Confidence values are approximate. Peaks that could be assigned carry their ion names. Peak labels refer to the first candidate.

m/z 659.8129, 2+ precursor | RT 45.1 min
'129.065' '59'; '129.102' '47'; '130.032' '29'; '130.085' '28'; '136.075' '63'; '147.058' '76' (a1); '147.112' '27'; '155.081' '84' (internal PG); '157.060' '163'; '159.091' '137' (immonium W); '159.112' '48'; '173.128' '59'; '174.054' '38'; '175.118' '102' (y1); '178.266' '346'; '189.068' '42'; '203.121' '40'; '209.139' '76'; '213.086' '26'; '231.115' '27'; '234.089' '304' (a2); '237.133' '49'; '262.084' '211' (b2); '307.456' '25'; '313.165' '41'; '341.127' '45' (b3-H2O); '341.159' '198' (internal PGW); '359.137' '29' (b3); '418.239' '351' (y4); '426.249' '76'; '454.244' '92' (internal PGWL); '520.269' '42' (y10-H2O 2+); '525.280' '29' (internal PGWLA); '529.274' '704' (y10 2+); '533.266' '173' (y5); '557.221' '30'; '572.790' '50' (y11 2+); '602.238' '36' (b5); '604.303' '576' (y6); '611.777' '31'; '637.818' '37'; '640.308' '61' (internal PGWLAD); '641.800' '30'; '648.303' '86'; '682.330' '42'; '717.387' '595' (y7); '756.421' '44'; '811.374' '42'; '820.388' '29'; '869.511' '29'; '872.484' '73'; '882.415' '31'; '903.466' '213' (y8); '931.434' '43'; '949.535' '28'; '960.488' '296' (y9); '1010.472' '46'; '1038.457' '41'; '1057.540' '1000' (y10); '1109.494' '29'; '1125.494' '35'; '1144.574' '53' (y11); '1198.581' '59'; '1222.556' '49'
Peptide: C(+71.04)SPGWLADGSVR
Confidence: 90%
Mods: propionamide on C1
Elemental formula: C56H87N17O18S

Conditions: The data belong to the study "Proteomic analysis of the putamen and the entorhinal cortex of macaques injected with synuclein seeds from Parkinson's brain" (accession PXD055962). Recorded for this sample: organism: Papio (baboon). Protein digestion was performed with trypsin. Run on Orbitrap Fusion Lumos, fragmented with HCD.